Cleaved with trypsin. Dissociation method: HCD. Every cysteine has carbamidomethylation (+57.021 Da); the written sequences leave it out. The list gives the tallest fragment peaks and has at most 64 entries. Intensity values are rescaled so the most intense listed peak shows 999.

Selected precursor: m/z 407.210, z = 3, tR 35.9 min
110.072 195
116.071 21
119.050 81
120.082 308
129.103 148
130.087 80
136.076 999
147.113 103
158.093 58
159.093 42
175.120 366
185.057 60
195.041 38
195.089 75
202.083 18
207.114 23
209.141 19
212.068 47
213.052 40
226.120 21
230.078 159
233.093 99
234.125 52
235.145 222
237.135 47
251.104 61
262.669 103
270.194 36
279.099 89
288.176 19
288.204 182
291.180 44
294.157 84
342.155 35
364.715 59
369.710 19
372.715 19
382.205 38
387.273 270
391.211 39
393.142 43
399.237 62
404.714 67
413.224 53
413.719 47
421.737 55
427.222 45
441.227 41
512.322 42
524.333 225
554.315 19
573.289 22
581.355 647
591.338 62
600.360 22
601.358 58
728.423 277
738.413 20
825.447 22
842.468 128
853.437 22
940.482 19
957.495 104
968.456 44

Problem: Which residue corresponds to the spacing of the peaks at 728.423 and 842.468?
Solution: The difference is 114.045, which corresponds to asparagine (N), residue mass 114.043.

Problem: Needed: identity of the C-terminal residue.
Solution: It is arginine (R).

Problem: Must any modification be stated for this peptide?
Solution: No modification to report.

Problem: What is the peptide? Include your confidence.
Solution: VYDNFGHVIR
How sure: very likely

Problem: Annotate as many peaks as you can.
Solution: 110.072: H immonium, 120.082: F immonium, 136.076: Y immonium, 158.093: y1-NH3, 175.120: y1, 195.089: int. GH, 202.083: int. DN-CO, 209.141: int. HV-CO, 230.078: int. DN, 235.145: a2, 237.135: int. HV, 251.104: int. YD-CO, 262.669: y4(2+), 270.194: y2-H2O, 279.099: int. YD, 288.204: y2, 291.180: y5(2+), 294.157: int. GHV, 342.155: int. FGH, 364.715: y6(2+), 387.273: y3, 393.142: int. YDN, 413.224: y7-NH3(2+), 421.737: y7(2+), 441.227: int. FGHV, 524.333: y4, 581.355: y5, 728.423: y6, 825.447: y7-NH3, 842.468: y7, 957.495: y8

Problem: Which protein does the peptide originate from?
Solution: Regulator of telomere elongation helicase 1 (RTEL1, Q9NZ71), residues 734 to 743.

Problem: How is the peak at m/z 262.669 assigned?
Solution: The signal at m/z 262.669 is annotated y4(2+): the last 4 residues (HVIR), charge 2+.

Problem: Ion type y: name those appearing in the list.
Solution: y1, y2, y3, y4, y5, y6, y7 and y8.

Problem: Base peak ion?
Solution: Assignment for m/z 136.076: Y immonium, i.e. the immonium ion of tyrosine.